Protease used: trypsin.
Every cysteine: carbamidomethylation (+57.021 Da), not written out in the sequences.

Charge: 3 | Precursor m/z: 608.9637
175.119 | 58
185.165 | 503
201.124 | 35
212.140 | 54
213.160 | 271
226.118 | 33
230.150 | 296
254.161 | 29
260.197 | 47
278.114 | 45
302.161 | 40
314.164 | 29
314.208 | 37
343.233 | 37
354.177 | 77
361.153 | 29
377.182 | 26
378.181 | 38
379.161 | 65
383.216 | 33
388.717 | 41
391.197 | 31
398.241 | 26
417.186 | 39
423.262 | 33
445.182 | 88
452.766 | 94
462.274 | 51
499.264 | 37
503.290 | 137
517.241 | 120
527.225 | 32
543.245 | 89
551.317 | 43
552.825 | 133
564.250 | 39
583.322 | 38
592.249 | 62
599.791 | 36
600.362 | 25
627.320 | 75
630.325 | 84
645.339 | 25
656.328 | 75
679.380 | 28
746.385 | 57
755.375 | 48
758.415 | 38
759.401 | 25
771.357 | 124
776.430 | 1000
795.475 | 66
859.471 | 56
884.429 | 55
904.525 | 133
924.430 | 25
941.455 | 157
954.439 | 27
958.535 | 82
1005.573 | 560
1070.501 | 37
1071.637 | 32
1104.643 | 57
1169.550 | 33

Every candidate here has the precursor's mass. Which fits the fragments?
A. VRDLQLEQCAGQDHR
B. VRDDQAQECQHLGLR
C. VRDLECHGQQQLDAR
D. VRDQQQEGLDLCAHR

The answer is D, VRDQQQEGLDLCAHR.

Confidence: high
Peak assignments: 175.12 is y1, 314.16 is b5^2, 354.18 is b3-17, 377.18 is y6-18^2, 383.22 is y3, 499.26 is b4, 543.25 is y4, 599.79 is y10^2, 627.32 is b5, 656.33 is y5, 755.38 is b6, 771.36 is y6, 884.43 is b7, 924.43 is b8-17, 941.46 is b8, 1070.50 is y9, 1169.55 is b10